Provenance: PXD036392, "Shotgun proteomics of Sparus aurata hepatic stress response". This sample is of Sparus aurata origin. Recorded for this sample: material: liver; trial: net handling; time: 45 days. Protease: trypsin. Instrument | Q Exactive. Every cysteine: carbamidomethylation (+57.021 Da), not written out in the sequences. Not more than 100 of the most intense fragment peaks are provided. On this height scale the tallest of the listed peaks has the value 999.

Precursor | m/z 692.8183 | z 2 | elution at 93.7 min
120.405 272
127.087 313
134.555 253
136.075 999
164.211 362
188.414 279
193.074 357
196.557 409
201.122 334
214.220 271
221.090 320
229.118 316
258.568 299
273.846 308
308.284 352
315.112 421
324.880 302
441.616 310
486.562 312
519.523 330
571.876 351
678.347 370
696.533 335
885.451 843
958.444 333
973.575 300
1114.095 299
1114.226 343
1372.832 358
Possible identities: {"LDYDEAASEMLK": 0.60}
Neutral mass: 1383.622 Da
Assigned peaks:
immonium Y 136.075
a_2 201.122
b_2 229.118
y_6 678.347